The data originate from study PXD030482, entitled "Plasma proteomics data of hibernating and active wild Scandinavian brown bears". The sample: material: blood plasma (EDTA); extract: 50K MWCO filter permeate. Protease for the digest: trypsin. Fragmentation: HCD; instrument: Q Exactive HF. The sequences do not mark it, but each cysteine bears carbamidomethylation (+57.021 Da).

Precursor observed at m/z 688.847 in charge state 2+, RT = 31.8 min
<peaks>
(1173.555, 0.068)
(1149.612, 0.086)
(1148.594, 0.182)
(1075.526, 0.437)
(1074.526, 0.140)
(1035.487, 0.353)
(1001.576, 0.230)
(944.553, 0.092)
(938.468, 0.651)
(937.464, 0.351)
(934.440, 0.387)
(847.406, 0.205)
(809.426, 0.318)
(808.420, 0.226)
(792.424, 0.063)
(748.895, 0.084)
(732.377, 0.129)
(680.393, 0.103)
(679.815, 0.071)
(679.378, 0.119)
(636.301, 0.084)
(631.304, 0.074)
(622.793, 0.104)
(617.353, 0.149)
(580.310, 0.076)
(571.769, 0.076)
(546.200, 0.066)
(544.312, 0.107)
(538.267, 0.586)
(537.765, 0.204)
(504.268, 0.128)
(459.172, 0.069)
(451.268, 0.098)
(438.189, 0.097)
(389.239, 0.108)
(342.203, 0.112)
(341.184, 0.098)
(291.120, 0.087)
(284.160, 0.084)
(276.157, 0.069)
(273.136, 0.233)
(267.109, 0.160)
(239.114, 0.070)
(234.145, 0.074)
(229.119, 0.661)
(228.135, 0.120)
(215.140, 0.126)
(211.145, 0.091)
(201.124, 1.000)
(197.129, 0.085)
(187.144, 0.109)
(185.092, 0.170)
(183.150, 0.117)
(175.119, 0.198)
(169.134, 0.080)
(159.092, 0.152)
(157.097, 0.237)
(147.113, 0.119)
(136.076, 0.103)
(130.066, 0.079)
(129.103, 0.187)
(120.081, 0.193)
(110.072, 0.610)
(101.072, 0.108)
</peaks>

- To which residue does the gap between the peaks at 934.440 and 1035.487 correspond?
  Between the peaks lies a gap of 101.047, matching threonine (T), for which the residue mass is 101.048.

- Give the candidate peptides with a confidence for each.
  DILTSN[Deamidated]DIDIEK, 99%

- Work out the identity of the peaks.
  y1-H2O = 129.103 | y1 = 147.113 | a2 = 201.124 | b2 = 229.119 | y2 = 276.157 | b3 = 342.203 | y3 = 389.239 | int(N[Deamidated]DID) = 459.172 | y4 = 504.268 | y5 = 617.353 | y6 = 732.377 | y7 = 847.406 | y8 = 934.440 | y9 = 1035.487

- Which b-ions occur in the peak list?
  b2 and b3.

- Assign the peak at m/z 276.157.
  The m/z 276.157 peak is y2, meaning the last 2 residues (EK), charge 1+.